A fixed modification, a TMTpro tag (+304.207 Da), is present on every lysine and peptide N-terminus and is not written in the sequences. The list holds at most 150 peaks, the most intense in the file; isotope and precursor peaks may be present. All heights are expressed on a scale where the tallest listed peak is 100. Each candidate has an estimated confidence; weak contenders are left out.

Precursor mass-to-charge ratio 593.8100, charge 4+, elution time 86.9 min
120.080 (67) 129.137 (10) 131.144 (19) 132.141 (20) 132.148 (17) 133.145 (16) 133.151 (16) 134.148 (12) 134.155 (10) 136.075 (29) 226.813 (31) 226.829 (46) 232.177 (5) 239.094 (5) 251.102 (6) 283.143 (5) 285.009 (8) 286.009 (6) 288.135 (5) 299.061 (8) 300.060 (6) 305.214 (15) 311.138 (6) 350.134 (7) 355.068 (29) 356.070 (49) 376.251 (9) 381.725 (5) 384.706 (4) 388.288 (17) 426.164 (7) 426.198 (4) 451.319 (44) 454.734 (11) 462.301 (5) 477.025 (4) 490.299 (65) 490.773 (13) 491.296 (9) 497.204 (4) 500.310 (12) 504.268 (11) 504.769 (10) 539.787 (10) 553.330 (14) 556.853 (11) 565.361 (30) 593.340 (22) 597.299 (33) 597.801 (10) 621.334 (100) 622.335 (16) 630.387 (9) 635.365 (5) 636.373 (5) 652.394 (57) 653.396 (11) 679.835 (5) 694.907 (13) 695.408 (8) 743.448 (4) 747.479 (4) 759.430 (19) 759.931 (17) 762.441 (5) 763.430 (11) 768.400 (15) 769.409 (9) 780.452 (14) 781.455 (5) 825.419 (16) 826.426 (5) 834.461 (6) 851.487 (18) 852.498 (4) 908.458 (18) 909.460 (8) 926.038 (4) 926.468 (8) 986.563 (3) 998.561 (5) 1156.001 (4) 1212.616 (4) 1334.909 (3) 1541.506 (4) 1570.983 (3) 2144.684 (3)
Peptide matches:
- ANMFGTVADYFAQSNK, almost certain
Modifications: only the fixed ones; Molecular formula: C94[13C]14H164N22[15N]4O31S; Calculated mass: 2371.2128 Da; Residues the ladder does not order: V7-Y10
Interpreted peaks:
imm(F) 120.080
tag reporter 129.137
tag reporter 131.144
tag reporter 132.141
tag reporter 132.148
tag reporter 133.145
tag reporter 133.151
tag reporter 134.148
tag reporter 134.155
imm(Y) 136.075
int. YF-CO 283.143
tag ion 305.214
int. YF 311.138
int. ADY 350.134
b1 376.251
y4-H2O(2+) 381.725
int. DYF 426.164
y1 451.319
a2 462.301
b2 490.299
y6-H2O(2+) 490.773
int. ADYF 497.204
y2 565.361
b3 621.334
b3 13C 622.335
y3-NH3 635.365
y3 652.394
y3 13C 653.396
y4-H2O 762.441
y4-NH3 763.430
b4 768.400
b4 13C 769.409
y4 780.452
y4 13C 781.455
b5 825.419
b5 13C 826.426
y5-NH3 834.461
y5 851.487
y5 13C 852.498
b6-H2O 908.458
b6-H2O 13C 909.460
b6 926.468
y6 998.561

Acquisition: The proteins underwent trypsin digestion. Instrument for these spectra: Orbitrap Fusion Lumos.